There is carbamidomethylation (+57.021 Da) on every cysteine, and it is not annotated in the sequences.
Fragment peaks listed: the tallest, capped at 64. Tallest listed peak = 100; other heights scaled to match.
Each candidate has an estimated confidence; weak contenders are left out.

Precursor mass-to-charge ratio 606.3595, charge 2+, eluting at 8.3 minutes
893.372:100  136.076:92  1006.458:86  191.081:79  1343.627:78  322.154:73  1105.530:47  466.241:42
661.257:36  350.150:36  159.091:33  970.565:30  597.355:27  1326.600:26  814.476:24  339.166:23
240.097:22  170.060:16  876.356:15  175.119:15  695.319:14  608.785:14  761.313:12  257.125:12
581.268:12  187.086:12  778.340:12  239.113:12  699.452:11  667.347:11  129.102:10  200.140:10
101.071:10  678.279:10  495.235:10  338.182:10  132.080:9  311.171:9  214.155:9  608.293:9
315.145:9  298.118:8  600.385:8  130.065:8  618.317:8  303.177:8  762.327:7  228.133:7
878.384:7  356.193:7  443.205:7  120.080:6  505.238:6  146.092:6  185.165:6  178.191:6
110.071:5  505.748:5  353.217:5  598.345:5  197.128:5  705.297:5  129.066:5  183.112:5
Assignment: QLGVDVSIKPR (90%)
Mods: none
Share of listed intensity explained: 11%
Bonds covered: 5 of 10
Neutral mass: 1210.704 Da
Annotated peaks:
175.119  y1
600.385  y5
699.452  y6
814.476  y7
970.565  y9
101.071  a1
214.155  a2
597.355  precursor-18^2

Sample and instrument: The peptides result from digestion with trypsin. MS instrument: Orbitrap Fusion Lumos.